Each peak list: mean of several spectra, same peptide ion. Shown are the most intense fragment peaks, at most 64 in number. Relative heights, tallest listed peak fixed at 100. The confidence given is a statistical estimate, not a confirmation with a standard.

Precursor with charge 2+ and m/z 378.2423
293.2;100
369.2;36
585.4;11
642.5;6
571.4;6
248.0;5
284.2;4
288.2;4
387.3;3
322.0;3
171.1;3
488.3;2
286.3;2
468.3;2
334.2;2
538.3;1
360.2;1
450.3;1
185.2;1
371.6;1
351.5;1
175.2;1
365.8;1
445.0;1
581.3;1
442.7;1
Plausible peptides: {"LGPTVIR": 0.99}
Mods: none
Chemical formula: C34H62N10O9
Theoretical neutral mass: 754.4701 Da
Bonds covered: 5 of 6
Protein: Histidinol dehydrogenase (his2, Q9P777)
Position in protein: 412-418
Organism: Schizosaccharomyces pombe
Residues whose order the peaks leave open: I6-R7
Peak identities: y(2) 288.2, y(3) 387.3, y(4) 488.3, y(5) 585.4, y(5)(2+) 293.2, y(6) 642.5, y(6)(2+) 322.0, b(2) 171.1, b(5) 468.3, y(5)-H2O(2+) 284.2

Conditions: Sample origin: Schizosaccharomyces pombe. Fragmentation method: CID. Fragment m/z values are accurate only to about 0.5.